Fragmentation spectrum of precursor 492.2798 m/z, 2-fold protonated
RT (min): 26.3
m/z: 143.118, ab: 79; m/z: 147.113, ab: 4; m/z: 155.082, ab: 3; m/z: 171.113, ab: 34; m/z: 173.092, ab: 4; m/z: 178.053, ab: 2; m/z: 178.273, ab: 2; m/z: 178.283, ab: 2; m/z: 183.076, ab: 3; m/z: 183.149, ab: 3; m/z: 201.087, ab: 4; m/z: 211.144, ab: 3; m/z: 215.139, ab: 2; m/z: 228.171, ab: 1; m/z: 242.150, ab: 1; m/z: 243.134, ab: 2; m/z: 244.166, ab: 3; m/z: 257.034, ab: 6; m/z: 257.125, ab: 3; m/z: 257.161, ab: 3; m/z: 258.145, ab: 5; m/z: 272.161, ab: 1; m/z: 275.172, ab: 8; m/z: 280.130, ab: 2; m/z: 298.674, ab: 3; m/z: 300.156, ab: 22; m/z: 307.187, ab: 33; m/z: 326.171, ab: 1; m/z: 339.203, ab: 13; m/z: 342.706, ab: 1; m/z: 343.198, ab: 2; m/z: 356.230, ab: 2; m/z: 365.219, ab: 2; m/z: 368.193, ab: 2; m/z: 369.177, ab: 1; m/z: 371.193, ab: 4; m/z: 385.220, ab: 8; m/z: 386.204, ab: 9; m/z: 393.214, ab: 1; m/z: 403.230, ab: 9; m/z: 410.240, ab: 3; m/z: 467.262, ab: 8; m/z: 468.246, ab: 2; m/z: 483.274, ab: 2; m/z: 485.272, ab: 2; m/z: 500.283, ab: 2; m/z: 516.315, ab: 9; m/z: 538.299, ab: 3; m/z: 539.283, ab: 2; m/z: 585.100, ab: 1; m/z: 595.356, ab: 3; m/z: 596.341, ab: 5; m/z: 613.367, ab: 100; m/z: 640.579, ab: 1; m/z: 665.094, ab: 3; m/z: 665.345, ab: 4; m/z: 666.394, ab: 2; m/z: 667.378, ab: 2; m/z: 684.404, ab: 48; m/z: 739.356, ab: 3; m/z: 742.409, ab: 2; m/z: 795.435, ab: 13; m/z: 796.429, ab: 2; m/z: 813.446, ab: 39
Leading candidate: GLEAPLQQK
Reliability: high, 99%
PTMs: none
Molecular formula: C43H74N12O14
Theoretical neutral mass: 982.5447 Da
Precursor mass error: +0.3 ppm
Share of listed intensity explained: 89%
Bond coverage: 7 of 8
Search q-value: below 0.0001
From protein: Meiosis-specific coiled-coil domain-containing protein MEIOC (MEIOC, A2RUB1)
Location: 299-307
Identified fragments:
m/z: 143.118, ab: 79, ann: a2; m/z: 147.113, ab: 4, ann: y1; m/z: 155.082, ab: 3, ann: unknown; m/z: 171.113, ab: 34, ann: b2; m/z: 173.092, ab: 4, ann: int. EA-CO; m/z: 178.053, ab: 2, ann: unknown; m/z: 178.273, ab: 2, ann: unknown; m/z: 178.283, ab: 2, ann: unknown; m/z: 183.076, ab: 3, ann: int. EA-H2O; m/z: 183.149, ab: 3, ann: int. PL-CO; m/z: 201.087, ab: 4, ann: int. EA; m/z: 211.144, ab: 3, ann: int. PL; m/z: 215.139, ab: 2, ann: int. LE-CO; m/z: 228.171, ab: 1, ann: unknown; m/z: 242.150, ab: 1, ann: int. LQ; m/z: 243.134, ab: 2, ann: int. LE; m/z: 244.166, ab: 3, ann: unknown; m/z: 257.034, ab: 6, ann: unknown; m/z: 257.125, ab: 3, ann: int. QQ; m/z: 257.161, ab: 3, ann: y2-H2O; m/z: 258.145, ab: 5, ann: y2-NH3; m/z: 272.161, ab: 1, ann: a3; m/z: 275.172, ab: 8, ann: y2; m/z: 280.130, ab: 2, ann: unknown; m/z: 298.674, ab: 3, ann: y5-NH3²⁺; m/z: 300.156, ab: 22, ann: b3; m/z: 307.187, ab: 33, ann: y5²⁺; m/z: 326.171, ab: 1, ann: unknown; m/z: 339.203, ab: 13, ann: int. PLQ; m/z: 342.706, ab: 1, ann: y6²⁺; m/z: 343.198, ab: 2, ann: a4; m/z: 356.230, ab: 2, ann: unknown; m/z: 365.219, ab: 2, ann: unknown; m/z: 368.193, ab: 2, ann: unknown; m/z: 369.177, ab: 1, ann: unknown; m/z: 371.193, ab: 4, ann: b4; m/z: 385.220, ab: 8, ann: y3-H2O; m/z: 386.204, ab: 9, ann: y3-NH3; m/z: 393.214, ab: 1, ann: unknown; m/z: 403.230, ab: 9, ann: y3; m/z: 410.240, ab: 3, ann: int. APLQ; m/z: 467.262, ab: 8, ann: int. PLQQ; m/z: 468.246, ab: 2, ann: b5; m/z: 483.274, ab: 2, ann: prec-H2O²⁺; m/z: 485.272, ab: 2, ann: unknown; m/z: 500.283, ab: 2, ann: unknown; m/z: 516.315, ab: 9, ann: y4; m/z: 538.299, ab: 3, ann: unknown; m/z: 539.283, ab: 2, ann: unknown; m/z: 585.100, ab: 1, ann: unknown; m/z: 595.356, ab: 3, ann: unknown; m/z: 596.341, ab: 5, ann: y5-NH3; m/z: 613.367, ab: 100, ann: y5; m/z: 640.579, ab: 1, ann: unknown; m/z: 665.094, ab: 3, ann: unknown; m/z: 665.345, ab: 4, ann: unknown; m/z: 666.394, ab: 2, ann: unknown; m/z: 667.378, ab: 2, ann: y6-NH3; m/z: 684.404, ab: 48, ann: y6; m/z: 739.356, ab: 3, ann: unknown; m/z: 742.409, ab: 2, ann: unknown; m/z: 795.435, ab: 13, ann: y7-H2O; m/z: 796.429, ab: 2, ann: unknown; m/z: 813.446, ab: 39, ann: y7

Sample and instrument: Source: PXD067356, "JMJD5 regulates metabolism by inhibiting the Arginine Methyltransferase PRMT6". Organisms in this study: Homo sapiens and Mus musculus. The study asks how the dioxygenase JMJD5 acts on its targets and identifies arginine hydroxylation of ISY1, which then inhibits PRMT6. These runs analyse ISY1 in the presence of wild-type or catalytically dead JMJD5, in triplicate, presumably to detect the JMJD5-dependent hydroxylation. The sample: genotype: JMJD5 catalytically dead mutant. The peptides result from digestion with trypsin. Note that the data were acquired on Orbitrap Fusion Lumos with HCD fragmentation.